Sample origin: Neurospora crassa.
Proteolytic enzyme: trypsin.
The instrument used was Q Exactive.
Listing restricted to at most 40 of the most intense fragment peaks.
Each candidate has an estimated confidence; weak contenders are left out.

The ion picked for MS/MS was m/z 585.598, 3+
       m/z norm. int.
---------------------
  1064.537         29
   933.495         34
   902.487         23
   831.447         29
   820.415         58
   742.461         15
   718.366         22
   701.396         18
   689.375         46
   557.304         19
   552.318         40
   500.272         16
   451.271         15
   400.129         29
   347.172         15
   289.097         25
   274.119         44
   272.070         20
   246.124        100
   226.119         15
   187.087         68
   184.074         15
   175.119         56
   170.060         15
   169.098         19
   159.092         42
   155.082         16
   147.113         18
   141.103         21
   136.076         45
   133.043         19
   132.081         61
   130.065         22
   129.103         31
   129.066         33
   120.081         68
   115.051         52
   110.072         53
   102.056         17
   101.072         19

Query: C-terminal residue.
R, that is, arginine.

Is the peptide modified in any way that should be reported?
Yes, the peptide is modified: carbamidomethylation on C4.

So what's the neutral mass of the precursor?
With 1.00728 as the proton mass, (m/z − 1.00728) × 3 = 1753.772 Da.

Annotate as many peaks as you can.
| m/z | ion |
|---|---|
| 175.119 | y1 |
| 451.271 | y3 |
| 552.318 | y4 |
| 689.375 | y5 |
| 820.415 | y6 |
| 933.495 | y7 |
| 1064.537 | y8 |
| 274.119 | b2 |
| 246.124 | a2 |
| 289.097 | C[+57.0215]Q internal |
| 101.072 | immonium Q |
| 102.056 | immonium E |
| 110.072 | immonium H |
| 133.043 | immonium C(cam) |
| 136.076 | immonium Y |
| 159.092 | immonium W |

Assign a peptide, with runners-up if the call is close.
SWEC[+57.0215]QMLMHTYLR
ID confidence: almost certain, 99%

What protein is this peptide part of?
Glucose-6-phosphate 1-epimerase (NCU02786, V5IRA9), residues 199 to 211.

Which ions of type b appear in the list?
b2.